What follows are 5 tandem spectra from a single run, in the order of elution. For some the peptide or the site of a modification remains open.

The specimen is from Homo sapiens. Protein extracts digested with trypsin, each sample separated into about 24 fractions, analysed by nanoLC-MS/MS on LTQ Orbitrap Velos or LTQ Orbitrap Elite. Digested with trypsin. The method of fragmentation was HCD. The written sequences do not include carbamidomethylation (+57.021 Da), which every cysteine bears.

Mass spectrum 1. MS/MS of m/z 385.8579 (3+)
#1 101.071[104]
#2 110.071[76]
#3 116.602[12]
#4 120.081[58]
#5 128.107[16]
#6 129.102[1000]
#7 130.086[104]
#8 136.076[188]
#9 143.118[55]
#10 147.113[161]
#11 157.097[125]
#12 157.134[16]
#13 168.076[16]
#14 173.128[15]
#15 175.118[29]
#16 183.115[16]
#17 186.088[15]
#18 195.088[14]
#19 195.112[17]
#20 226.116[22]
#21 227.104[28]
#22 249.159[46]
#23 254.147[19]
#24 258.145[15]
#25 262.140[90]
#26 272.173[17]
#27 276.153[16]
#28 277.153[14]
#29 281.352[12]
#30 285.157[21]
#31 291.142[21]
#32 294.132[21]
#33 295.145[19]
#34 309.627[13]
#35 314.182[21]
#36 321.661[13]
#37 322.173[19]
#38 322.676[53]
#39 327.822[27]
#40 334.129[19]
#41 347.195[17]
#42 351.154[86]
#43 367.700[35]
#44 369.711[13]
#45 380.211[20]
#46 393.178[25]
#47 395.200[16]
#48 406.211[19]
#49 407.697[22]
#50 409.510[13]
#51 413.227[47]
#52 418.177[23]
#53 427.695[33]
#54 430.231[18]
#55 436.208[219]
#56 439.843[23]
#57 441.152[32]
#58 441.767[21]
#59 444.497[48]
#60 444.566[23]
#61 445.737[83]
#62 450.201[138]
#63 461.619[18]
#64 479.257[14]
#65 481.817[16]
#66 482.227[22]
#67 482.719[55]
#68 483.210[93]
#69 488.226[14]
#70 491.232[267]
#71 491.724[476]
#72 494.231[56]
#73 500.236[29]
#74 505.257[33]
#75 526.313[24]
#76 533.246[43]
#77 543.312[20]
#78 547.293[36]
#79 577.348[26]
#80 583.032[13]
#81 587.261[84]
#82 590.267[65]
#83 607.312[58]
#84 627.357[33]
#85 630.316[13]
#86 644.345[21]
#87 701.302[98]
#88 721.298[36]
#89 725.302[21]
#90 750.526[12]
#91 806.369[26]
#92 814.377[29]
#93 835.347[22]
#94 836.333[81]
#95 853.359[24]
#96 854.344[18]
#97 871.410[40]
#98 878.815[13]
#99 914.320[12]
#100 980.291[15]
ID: GVQGLNHGMDK
Confidence: 99%
Lower-ranked matches: -
Formula: C47H78N16O16S
Bond coverage: 9 of 10
Marked peaks: a2 (129.102) | y9-NH3(2+) (491.724) | y9-H2O(2+) (491.232) | y8(2+) (436.208) | y1 (147.113) | y4 (450.201) | b2 (157.097) | y1-NH3 (130.086) | Imm-Q (101.071) | y6 (701.302) | y2 (262.140) | y6(2+) (351.154) | y5 (587.261) | Imm-H (110.071) | y8 (871.410) | y8-NH3(2+) (427.695) | internal HGMD (441.152) | y7 (814.377) | y9(2+) (500.236) | y3 (393.178) | y7(2+) (407.697) | b3 (285.157) | y8(3+) (291.142) | y5(2+) (294.132) | internal QG (186.088) | internal HG (195.088)

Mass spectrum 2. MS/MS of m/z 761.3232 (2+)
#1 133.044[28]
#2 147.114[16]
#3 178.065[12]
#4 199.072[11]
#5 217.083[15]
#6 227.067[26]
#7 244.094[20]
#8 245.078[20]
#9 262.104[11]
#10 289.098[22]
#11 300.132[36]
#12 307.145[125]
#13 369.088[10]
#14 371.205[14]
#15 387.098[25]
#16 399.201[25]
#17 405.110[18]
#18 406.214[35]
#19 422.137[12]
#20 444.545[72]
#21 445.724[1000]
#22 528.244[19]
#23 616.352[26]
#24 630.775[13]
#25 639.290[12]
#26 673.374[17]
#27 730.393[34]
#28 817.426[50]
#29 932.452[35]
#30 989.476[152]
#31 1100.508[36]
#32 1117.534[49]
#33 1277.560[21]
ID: [Acetyl]-DSCQGDSGGPLVCK
Confidence: 99%
Lower-ranked matches: -
Formula: C59H96N18O25S2
Bond coverage: 11 of 13
Marked peaks: y10 (989.476) | y2 (307.145) | y8 (817.426) | y11 (1117.534) | y11-NH3 (1100.508) | y3 (406.214) | y9 (932.452) | y7 (730.393) | Imm-C(cam) (133.044) | y5 (616.352) | b2-H2O (227.067) | b3-H2O (387.098) | y12 (1277.560) | b2 (245.078) | b3 (405.110) | y6 (673.374) | y1 (147.114) | a2 (217.083) | y12-NH3(2+) (630.775) | y12(2+) (639.290)

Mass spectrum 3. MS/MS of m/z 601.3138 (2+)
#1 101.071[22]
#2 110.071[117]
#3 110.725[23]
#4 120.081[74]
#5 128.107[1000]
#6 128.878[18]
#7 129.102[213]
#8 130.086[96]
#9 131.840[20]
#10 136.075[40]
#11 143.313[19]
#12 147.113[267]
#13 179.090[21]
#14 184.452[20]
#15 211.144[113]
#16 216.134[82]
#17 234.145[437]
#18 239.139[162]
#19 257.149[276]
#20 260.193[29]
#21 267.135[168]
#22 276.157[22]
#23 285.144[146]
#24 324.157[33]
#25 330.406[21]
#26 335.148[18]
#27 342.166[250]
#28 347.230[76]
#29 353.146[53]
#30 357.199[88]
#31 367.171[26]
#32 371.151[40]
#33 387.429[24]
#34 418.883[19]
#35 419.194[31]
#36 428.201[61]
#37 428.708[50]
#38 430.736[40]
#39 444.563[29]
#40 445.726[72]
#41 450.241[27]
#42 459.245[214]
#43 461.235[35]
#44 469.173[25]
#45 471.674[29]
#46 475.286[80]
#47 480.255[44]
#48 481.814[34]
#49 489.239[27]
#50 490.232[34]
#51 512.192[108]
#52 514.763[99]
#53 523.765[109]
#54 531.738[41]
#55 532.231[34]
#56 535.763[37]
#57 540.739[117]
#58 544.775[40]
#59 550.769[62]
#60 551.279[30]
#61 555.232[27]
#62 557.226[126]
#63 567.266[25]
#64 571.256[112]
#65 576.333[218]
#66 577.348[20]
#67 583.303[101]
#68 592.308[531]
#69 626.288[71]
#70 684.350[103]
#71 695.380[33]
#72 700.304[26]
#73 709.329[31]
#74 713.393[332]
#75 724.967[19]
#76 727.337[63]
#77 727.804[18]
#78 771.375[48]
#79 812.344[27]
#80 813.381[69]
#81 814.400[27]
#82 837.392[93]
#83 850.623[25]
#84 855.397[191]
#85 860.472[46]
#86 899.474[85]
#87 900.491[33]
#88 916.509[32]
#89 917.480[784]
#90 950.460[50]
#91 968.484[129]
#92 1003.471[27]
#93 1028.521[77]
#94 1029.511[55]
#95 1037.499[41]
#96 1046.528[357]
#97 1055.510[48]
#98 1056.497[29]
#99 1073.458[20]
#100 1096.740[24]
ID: [Acetyl]-LEGFHTQISK
Confidence: 99%
Lower-ranked matches: -
Formula: C54H84N14O17
Bond coverage: 9 of 9
Marked peaks: a1 (128.107) | y8 (917.480) | parent-H2O(2+) (592.308) | y2 (234.145) | y9 (1046.528) | y6 (713.393) | a2 (257.149) | y1 (147.113) | b3 (342.166) | y5 (576.333) | y8(2+) (459.245) | y1-H2O (129.102) | b7 (855.397) | b2-H2O (267.135) | b2 (285.144) | b8 (968.484) | Imm-H (110.071) | y9(2+) (523.765) | y9-H2O(2+) (514.763) | y1-NH3 (130.086) | b7-H2O (837.392) | y6(2+) (357.199) | y8-H2O (899.474) | y2-H2O (216.134) | y4 (475.286) | y9-H2O (1028.521) | y3 (347.230) | Imm-F (120.081) | b5 (626.288) | b6 (727.337) | b7(2+) (428.201) | y9-NH3 (1029.511) | b8-H2O (950.460) | b9 (1055.510) | y7 (860.472) | internal HTQI (480.255) | b9-H2O (1037.499) | y7(2+) (430.736) | a4 (461.235) | y6-H2O (695.380) | b3-H2O (324.157) | b6-H2O (709.329) | b7-H2O(2+) (419.194) | b4 (489.239) | y8-H2O(2+) (450.241) | internal HTQ (367.171) | Imm-Q (101.071)

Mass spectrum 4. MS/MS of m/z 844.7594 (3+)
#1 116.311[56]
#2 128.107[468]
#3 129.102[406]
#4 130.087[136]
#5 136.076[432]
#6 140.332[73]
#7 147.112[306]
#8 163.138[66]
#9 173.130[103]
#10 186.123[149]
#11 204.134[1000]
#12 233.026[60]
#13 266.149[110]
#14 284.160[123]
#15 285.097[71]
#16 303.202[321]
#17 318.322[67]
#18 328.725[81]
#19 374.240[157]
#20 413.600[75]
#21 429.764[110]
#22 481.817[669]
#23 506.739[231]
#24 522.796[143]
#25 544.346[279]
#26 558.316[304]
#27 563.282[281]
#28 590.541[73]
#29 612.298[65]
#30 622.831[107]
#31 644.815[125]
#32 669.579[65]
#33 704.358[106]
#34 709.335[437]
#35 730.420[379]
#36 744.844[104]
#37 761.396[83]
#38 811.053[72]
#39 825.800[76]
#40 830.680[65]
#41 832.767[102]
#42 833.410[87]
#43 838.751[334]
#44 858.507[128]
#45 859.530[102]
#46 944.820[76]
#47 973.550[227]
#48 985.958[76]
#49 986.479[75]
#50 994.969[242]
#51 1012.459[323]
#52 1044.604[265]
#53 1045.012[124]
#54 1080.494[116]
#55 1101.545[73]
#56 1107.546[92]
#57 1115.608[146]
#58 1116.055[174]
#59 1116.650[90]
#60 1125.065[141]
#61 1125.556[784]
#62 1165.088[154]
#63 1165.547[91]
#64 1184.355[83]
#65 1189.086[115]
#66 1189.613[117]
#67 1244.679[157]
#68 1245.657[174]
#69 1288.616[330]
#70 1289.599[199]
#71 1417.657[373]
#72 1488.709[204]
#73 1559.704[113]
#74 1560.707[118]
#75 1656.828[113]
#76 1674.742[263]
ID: [Acetyl]-LQDNVREDLYEAADKWVAAVGK
Confidence: 99%
Lower-ranked matches: -
Formula: C112H174N30O37
Bond coverage: 16 of 21
Marked peaks: y2 (204.134) | b9 (1125.556) | a1 (128.107) | b11(2+) (709.335) | Imm-Y (136.076) | y1-H2O (129.102) | y7 (730.420) | b11 (1417.657) | parent-H2O(3+) (838.751) | b10 (1288.616) | b8 (1012.459) | y3 (303.202) | y1 (147.112) | y11(2+) (558.316) | b9(2+) (563.282) | y6 (544.346) | y10 (1044.604) | b14 (1674.742) | b16(2+) (994.969) | b8(2+) (506.739) | y9 (973.550) | b12 (1488.709) | y20-H2O(2+) (1116.055) | y4 (374.240) | y12 (1244.679) | b20(2+) (1165.088) | y2-H2O (186.123) | y11 (1115.608) | y10(2+) (522.796) | y20(2+) (1125.065) | y1-NH3 (130.087) | y8 (858.507) | b10(2+) (644.815) | b2 (284.160) | b13+i (1560.707) | y21(2+) (1189.086) | b13 (1559.704) | b2-H2O (266.149) | y8(2+) (429.764) | y12(2+) (622.831) | y13(2+) (704.358) | b12(2+) (744.844) | b9-H2O (1107.546) | b16-H2O(2+) (985.958) | b5 (612.298)

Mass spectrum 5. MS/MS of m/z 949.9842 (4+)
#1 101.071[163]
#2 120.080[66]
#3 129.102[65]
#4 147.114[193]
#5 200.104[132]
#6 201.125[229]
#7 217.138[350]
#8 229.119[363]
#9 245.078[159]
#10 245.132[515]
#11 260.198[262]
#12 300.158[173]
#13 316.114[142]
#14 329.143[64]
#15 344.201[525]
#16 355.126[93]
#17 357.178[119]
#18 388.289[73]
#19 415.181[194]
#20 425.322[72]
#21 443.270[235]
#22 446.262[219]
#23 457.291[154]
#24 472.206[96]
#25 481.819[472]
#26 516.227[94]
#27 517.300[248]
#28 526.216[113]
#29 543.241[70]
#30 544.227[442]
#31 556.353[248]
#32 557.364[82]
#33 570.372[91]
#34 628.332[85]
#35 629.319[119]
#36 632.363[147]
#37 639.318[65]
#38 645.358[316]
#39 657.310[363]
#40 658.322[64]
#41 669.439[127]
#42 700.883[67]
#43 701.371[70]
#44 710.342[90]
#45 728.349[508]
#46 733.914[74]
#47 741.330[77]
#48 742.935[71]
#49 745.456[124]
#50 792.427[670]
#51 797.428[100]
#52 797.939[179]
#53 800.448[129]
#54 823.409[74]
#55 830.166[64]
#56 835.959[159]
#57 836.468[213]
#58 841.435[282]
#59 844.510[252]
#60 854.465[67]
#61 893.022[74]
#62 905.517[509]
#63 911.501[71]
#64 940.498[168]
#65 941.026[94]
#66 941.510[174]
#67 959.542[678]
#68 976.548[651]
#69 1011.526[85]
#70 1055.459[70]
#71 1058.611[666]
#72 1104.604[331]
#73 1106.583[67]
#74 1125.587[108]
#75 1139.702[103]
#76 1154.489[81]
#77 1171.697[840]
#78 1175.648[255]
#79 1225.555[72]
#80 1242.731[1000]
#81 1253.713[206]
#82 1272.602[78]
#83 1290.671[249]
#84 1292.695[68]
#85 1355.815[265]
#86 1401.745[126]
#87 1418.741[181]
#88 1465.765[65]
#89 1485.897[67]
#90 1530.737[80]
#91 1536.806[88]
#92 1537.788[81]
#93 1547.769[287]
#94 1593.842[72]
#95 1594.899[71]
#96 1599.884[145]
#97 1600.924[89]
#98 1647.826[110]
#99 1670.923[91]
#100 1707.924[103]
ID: MLVVLLQANRDPDAGIDEAQVEQDAQALFQAGELK at M+1
Confidence: 70%
Lower-ranked matches: MLVVLLQANRDPDAGIDEAQ[Deamidated]VEQDAQALFQAGELK (20%)
Marked peaks, assuming the first: y7 (792.427) | y9 (976.548) | b3 (344.201) | b2 (245.132) | y8 (905.517) | a2 (217.138) | y10 (1104.604) | y6 (645.358) | y14 (1547.769) | y2 (260.198) | y11 (1175.648) | y12 (1290.671) | b5 (556.353) | y5 (517.300) | b4 (443.270) | y4 (446.262) | b11 (1253.713) | internal GIDE (415.181) | y1 (147.114) | y13 (1418.741) | internal GEL (300.158) | Imm-Q (101.071) | internal DEA (316.114) | b6 (669.439) | internal QVE (357.178) | b15(2+) (797.428) | internal VEQD (472.206) | b14 (1536.806) | b19(2+) (1011.526) | y6-NH3 (628.332) | y14-NH3 (1530.737) | b15 (1593.842) | Imm-F (120.080) | y1-H2O (129.102) | b13 (1465.765)